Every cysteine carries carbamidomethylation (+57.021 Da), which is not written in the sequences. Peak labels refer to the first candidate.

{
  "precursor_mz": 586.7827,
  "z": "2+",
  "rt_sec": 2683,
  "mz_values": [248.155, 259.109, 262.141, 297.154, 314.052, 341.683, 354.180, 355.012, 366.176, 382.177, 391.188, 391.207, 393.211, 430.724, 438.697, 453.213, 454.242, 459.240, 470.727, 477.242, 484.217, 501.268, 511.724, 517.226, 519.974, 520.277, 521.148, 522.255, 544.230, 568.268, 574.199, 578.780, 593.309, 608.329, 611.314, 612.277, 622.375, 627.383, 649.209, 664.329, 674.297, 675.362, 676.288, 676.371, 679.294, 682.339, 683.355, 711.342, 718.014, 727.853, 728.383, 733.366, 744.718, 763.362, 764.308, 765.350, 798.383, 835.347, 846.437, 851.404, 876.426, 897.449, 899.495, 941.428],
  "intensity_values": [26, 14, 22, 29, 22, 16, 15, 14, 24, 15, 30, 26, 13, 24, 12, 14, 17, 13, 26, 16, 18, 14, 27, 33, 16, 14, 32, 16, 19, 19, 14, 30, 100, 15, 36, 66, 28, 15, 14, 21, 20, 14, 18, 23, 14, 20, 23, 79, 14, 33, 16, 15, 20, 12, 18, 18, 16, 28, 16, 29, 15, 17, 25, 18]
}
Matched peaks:
ion	m/z
b2	259.11
b5	484.22
b6	612.28
b7	711.34
b8	798.38
y10-NH3	897.45
b9-H2O	851.40
a7	683.36
Putative peptide: (-17.03)-QFPGAQVSAAVD (confidence 0.90)
PTMs: cyclisation to pyroglutamate on the N-terminus
Formula: C52H77N13O18
Theoretical neutral mass: 1171.5510 Da
Mass error: -0.1 ppm
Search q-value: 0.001
Protein match: GTPase HflX (hflX, A0A0H3C7H6)
Location: 435-446
Taxon: Caulobacter vibrioides
Residues the ladder does not order: Q1-F2, P3-A5, A9-D12

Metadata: This one is from Caulobacter vibrioides NA1000. Conditions of this sample: strain: NA1000; medium: PYE. Peptides were generated by digestion with trypsin. Instrument: timsTOF Pro.